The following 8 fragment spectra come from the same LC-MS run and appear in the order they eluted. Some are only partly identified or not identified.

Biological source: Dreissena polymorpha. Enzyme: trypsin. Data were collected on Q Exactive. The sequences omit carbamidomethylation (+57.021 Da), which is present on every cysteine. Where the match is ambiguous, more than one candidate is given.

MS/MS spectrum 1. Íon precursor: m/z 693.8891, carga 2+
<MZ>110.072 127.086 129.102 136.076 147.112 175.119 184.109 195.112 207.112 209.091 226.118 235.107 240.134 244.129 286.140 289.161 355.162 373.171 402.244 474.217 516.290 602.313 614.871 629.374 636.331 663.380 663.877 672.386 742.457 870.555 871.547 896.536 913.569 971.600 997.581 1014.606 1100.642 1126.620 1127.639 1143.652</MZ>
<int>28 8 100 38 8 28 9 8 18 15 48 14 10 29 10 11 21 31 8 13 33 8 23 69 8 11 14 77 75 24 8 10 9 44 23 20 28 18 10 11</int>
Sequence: DKETK(+43.01)ILNLNR
Confidence: 90%
Formula: C58H103N19O20; Calculated monoisotopic mass: 1385.7627 Da; Bonds covered: 9 of 10; Protein match: Myosin motor domain-containing protein (DPMN_026642, A0A9D4RDQ0); Taxon: Dreissena polymorpha; Observed mass: 1385.764 Da
Annotation:
y1+ 175.119
y2+ 289.161
y3+ 402.244
y4+ 516.290
y5+ 629.374
y6+ 742.457
y8+ 1014.606
y9+ 1143.652
b2+ 244.129
b3+ 373.171
b4+ 474.217
y7-NH3+ 896.536
y8-NH3+ 997.581
y9-NH3+ 1126.620
b2-H2O+ 226.118
b3-H2O+ 355.162

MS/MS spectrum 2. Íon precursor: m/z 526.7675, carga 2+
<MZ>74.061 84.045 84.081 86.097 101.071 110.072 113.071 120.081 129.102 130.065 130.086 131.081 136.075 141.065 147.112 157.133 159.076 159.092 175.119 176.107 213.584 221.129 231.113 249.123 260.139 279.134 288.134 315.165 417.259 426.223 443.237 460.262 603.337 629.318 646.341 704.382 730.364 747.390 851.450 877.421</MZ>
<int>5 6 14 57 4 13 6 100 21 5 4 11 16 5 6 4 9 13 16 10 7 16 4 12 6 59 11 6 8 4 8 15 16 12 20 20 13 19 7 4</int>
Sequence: GTFTWNK(+43.01)R
Confidence: 90%
Formula: C47H69N15O13; Calculated monoisotopic mass: 1051.5199 Da; Bonds covered: 5 of 7; Protein match: Secreted protein (DPMN_123999, A0A9D4GVC5); Taxon: Dreissena polymorpha; Observed mass: 1051.520 Da
Annotation:
y1+ 175.119
y3+ 460.262
y4+ 646.341
y5+ 747.390
b2+ 159.076
y3-NH3+ 443.237
y4-NH3+ 629.318
y4-NH3++ 315.165
y5-NH3+ 730.364
b2-H2O+ 141.065
b3-H2O+ 288.134
a2+ 131.081
TF-CO internal 221.129
TF-H2O internal 231.113
TF internal 249.123
T immonium 74.061
F immonium 120.081
W immonium 159.092

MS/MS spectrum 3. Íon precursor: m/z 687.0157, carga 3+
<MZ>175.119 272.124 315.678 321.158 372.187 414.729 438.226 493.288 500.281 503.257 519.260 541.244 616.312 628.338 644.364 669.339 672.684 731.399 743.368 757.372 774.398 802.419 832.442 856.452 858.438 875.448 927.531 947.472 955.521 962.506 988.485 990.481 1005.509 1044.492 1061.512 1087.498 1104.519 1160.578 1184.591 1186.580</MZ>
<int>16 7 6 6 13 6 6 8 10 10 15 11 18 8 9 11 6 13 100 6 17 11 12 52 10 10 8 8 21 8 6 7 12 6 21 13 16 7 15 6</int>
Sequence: TRLEQDIVNDTSGHFK(+43.01)R
Confidence: 90%
Formula: C86H139N29O30; Calculated monoisotopic mass: 2058.0243 Da; Bonds covered: 11 of 16; Protein match: Annexin (DPMN_025094, A0A9D4LQG7); Taxon: Dreissena polymorpha; Observed mass: 2058.025 Da
Annotation:
y1+ 175.119
y3+ 493.288
y4++ 315.678
y6+ 774.398
y7+ 875.448
y7++ 438.226
y8+ 990.481
y9+ 1104.519
b4+ 500.281
b5+ 628.338
b6+ 743.368
b6++ 372.187
b7+ 856.452
b8+ 955.521
b10+ 1184.591
y6-NH3+ 757.372
y9-NH3+ 1087.498
a8+ 927.531

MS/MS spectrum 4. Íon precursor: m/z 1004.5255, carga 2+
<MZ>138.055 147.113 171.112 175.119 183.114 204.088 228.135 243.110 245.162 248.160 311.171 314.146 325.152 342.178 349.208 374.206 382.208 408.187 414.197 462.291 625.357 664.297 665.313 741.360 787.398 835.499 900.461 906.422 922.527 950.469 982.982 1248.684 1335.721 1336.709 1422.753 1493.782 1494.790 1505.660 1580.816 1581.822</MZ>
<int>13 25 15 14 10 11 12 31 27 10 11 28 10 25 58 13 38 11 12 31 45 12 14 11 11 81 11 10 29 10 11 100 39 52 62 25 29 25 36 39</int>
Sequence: LGGQASASSPTQSPIYITTK as its M+1 isotope
Confidence: 99%
Formula: C87H143N23O31; Calculated monoisotopic mass: 2006.0320 Da; Bonds covered: 14 of 19; Protein match: Sister chromatid cohesion protein PDS5 homolog A (DPMN_112867, A0A9D4KGW4); Taxon: Dreissena polymorpha; Observed mass: 2007.036 Da (M+1 peak)
Annotation:
y1+ 147.113
y2+ 248.160
y3+ 349.208
y4+ 462.291
y5+ 625.357
y7+ 835.499
y8+ 922.527
y11+ 1248.684
y12+ 1335.721
y13+ 1422.753
y14+ 1493.782
y15+ 1580.816
b2+ 171.112
b3+ 228.135
b9-H2O+ 741.360
GGQ internal 243.110
GGQA internal 314.146
PIY internal 374.206
SPTQ internal 414.197
y14+ 13C 1494.790
y15+ 13C 1581.822

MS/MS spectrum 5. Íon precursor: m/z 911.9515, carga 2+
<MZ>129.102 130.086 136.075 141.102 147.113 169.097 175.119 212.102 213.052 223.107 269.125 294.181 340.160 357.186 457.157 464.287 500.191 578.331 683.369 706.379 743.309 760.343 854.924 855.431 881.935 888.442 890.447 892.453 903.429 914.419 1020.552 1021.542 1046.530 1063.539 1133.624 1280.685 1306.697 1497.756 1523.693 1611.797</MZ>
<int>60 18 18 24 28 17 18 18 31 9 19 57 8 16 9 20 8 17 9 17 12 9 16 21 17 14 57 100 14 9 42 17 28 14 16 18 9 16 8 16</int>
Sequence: none found
Observed mass: 1821.888 Da

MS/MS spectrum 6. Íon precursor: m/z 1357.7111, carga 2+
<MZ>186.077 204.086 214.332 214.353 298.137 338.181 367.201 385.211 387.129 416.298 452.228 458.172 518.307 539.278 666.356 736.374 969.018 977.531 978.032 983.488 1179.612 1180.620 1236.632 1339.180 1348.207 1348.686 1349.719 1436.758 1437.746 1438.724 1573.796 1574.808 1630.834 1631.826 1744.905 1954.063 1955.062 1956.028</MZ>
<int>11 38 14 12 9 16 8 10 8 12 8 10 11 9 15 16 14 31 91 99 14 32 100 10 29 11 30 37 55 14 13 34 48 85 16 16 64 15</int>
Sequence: ELAAATSDPLLGHSIGPVPGYGATVYR as its M+2 isotope
Confidence: 90%
Formula: C122H190N32O38; Calculated monoisotopic mass: 2711.3919 Da; Bonds covered: 11 of 26; Protein match: RRM domain-containing protein (DPMN_181883, A0A9D4DEH4); Taxon: Dreissena polymorpha; Observed mass: 2713.408 Da (M+2 peak)
Annotation:
y2+ 338.181
y6+ 666.356
y9+ 983.488
y11+ 1179.612
y12+ 1236.632
y13+ 1349.719
y14+ 1436.758
y15+ 1573.796
y19+ 1954.063
y19++ 977.531
b4+ 385.211
b17+ 1630.834
y19-NH3++ 969.018
b4-H2O+ 367.201
b6-H2O+ 539.278
p-NH3++ 1348.207
PLLGH internal 518.307
y19++ 13C 978.032
y11+ 13C 1180.620
y15+ 13C 1574.808
b17+ 13C 1631.826
y19+ 13C 1955.062

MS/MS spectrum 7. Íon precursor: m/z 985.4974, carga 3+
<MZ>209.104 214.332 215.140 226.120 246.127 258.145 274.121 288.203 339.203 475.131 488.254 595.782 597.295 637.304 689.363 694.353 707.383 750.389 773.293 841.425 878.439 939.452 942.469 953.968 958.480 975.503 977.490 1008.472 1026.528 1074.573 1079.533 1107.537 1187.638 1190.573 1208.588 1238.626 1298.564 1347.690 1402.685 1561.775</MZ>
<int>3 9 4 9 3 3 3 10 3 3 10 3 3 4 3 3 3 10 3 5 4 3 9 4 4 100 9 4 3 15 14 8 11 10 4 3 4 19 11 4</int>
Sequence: TAGKYSVGDEVTIADVCLVPQLYNANR as its M+1 isotope
Confidence: 90%
Formula: C128H205N35O43S; Calculated monoisotopic mass: 2952.4651 Da; Bonds covered: 12 of 26; Protein match: maleylacetoacetate isomerase (DPMN_095973, A0A9D4L8X0); Taxon: Dreissena polymorpha; Observed mass: 2953.470 Da (M+1 peak)
Annotation:
y5+ 637.304
y6+ 750.389
y7+ 878.439
y8+ 975.503
y8++ 488.254
y9+ 1074.573
y10+ 1187.638
y11+ 1347.690
y13+ 1561.775
b7+ 707.383
b10+ 1008.472
b11+ 1107.537
b12+ 1208.588
y8-NH3+ 958.480
b7-H2O+ 689.363
b12-H2O+ 1190.573
b12-H2O++ 595.782
a11+ 1079.533
TI internal 215.140
PQ internal 226.120
CL-CO internal 246.127
CL internal 274.121
PQL internal 339.203

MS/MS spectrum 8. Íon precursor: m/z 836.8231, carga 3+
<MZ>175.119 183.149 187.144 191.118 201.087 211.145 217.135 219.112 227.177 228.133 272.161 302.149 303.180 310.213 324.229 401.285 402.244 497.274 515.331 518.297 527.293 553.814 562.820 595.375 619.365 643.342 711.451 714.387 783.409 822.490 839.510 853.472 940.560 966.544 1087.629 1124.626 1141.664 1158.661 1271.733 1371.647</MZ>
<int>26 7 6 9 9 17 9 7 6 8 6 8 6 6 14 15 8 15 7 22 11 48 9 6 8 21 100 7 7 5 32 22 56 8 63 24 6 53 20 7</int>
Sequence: none found
Observed mass: 2507.447 Da